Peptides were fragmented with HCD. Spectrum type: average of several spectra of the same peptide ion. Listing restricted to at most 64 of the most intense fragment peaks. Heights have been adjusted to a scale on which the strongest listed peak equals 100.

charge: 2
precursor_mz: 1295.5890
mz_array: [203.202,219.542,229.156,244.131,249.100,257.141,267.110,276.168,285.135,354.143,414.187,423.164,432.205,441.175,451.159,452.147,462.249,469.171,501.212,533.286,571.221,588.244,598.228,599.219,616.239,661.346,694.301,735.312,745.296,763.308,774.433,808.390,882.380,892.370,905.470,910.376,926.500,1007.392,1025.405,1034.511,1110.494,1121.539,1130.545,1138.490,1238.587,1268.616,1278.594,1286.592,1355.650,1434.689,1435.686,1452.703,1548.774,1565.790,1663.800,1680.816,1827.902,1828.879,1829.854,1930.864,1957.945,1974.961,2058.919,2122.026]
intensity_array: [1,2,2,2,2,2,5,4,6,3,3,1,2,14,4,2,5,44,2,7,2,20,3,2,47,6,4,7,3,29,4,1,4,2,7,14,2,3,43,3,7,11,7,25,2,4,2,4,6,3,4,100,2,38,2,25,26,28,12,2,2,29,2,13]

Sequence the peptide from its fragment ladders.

Given a precursor m/z of 1295.5890 and a charge of 2+, the neutral mass equals 2589.163 Da.

y-ion series, C-terminus onward, starting at 19.018 (water plus a proton):
y2 276.168: +257.150 = a gap that fits E + K, or R + T (order open)
y3 462.249: +186.081 = W
y4 533.286: +71.037 = A
y5 661.346: +128.060 = Q
y6 774.433: +113.087 = L/I
y7 905.470: +131.037 = M
y8 1034.511: +129.041 = E
y9 1121.539: +87.028 = S
y10 1268.616: +147.077 = F
y11 1355.650: +87.034 = S
y12 1452.703: +97.053 = P
y13 1565.790: +113.087 = L/I
y14 1680.816: +115.026 = D
y16 1974.961: +294.145 = possibly F + F
y17 2122.026: +147.065 = F
Intact peptide (MH+) less the final y ion: 468.14 = a gap, not read here

From the N-terminus, the b series, with one proton (1.007) as its origin:
b(n) 469.171: +468.164 = a gap, not read here
b(n) 616.239: +147.068 = F
b(n) 763.308: +147.069 = F
b(n) 910.376: +147.068 = F
b(n) 1025.405: +115.029 = D
b(n) 1138.490: +113.085 = L/I

Result: [gap 468.164]FFFDLPSFSEMLQAW[gap 257.150], incomplete where a mass is shown. L = Leu or Ile.

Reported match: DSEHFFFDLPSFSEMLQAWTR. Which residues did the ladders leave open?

- DSEH: calculated 468.160, observed 468.164
- TR: calculated 257.149, observed 257.150
The peptide's calculated mass is 2589.163 Da.

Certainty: confident
Fragment ions:
| m/z | ion |
|---|---|
| 249.10 | int(EH-H2O) |
| 257.14 | int(HF-CO) |
| 267.11 | int(EH) |
| 276.17 | y(2) |
| 285.14 | int(HF) |
| 354.14 | int(SEH) |
| 432.21 | int(HFF) |
| 441.18 | a(4) |
| 451.16 | b(4)-H2O |
| 462.25 | y(3) |
| 469.17 | b(4) |
| 501.21 | int(SEHF) |
| 533.29 | y(4) |
| 588.24 | a(5) |
| 598.23 | b(5)-H2O |
| 616.24 | b(5) |
| 661.35 | y(5) |
| 735.31 | a(6) |
| 745.30 | b(6)-H2O |
| 763.31 | b(6) |
| 774.43 | y(6) |
| 882.38 | a(7) |
| 892.37 | b(7)-H2O |
| 905.47 | y(7) |
| 910.38 | b(7) |
| 1007.39 | b(8)-H2O |
| 1025.41 | b(8) |
| 1034.51 | y(8) |
| 1110.49 | a(9) |
| 1121.54 | y(9) |
| 1138.49 | b(9) |
| 1268.62 | y(10) |
| 1286.59 | precursor-H2O 2+ |
| 1355.65 | y(11) |
| 1434.69 | y(12)-H2O |
| 1435.69 | y(12)-NH3 |
| 1452.70 | y(12) |
| 1548.77 | y(13)-NH3 |
| 1565.79 | y(13) |
| 1663.80 | y(14)-NH3 |
| 1680.82 | y(14) |
| 1974.96 | y(16) |
| 2122.03 | y(17) |